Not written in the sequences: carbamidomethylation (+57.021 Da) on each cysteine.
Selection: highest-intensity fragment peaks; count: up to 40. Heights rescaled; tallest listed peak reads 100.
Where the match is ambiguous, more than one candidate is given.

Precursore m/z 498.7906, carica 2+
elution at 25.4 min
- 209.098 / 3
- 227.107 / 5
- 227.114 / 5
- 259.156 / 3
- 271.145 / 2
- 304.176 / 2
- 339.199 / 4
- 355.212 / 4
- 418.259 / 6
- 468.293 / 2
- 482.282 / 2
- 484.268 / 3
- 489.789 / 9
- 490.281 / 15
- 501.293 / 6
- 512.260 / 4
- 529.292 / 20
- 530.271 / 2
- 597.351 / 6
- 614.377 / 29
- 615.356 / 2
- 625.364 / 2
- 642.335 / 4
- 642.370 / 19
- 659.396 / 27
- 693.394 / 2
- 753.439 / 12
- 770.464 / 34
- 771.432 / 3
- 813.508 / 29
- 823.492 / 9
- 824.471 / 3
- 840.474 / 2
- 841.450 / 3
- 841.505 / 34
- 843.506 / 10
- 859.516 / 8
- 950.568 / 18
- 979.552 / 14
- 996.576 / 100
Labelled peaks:
- 227.114: y2
- 355.212: y3
- 468.293: y4
- 693.394: y6
- 840.474: y7
- 304.176: b2
- 529.292: b4
- 642.370: b5
- 770.464: b6
- 841.505: b7
- 512.260: b4-NH3
- 753.439: b6-NH3
- 823.492: b7-H2O
- 824.471: b7-NH3
- 501.293: a4
- 614.377: a5
- 813.508: a7
- 489.789: prec-H2O^2
- 490.281: prec-NH3^2
- 996.576: prec
Possible identities:
* RFPQIKAH - 99%
Share of listed intensity explained: 72%
Bond coverage: 6 of 7
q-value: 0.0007
Neutral mass: 995.567 Da
Stretches of unproven order: P3-Q4

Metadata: Taxon: Arabidopsis thaliana. Protease for the digest: chymotrypsin.